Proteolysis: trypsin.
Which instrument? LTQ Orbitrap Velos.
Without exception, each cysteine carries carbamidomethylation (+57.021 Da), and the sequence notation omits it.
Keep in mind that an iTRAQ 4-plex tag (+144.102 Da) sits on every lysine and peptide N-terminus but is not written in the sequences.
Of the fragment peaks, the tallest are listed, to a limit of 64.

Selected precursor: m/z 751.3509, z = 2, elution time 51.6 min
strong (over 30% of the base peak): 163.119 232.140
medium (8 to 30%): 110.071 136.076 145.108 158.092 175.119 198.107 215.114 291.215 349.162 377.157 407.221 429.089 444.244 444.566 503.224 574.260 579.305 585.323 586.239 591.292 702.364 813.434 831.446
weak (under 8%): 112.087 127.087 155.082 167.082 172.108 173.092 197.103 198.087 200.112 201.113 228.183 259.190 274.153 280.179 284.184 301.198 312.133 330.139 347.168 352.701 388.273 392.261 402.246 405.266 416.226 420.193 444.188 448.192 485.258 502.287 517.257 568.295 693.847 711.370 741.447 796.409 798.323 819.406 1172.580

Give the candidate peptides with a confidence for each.
1. RSNT[Phospho]LDIMDGR | high, 95%

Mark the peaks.
112.09 imm(R-17) | 145.11 tag ion | 158.09 y1-17 | 175.12 y1 | 215.11 y2-17 | 232.14 y2 | 330.14 y3-17 | 347.17 y3 | 407.22 b6-98^2 | 485.26 b3-17 | 502.29 b3 | 574.26 y5-17 | 585.32 b4-98 | 591.29 y5 | 702.36 prec-98^2 | 813.43 b6-98 | 819.41 y7 | 1172.58 b9-98

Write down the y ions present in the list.
y1, y2, y3, y5 and y7.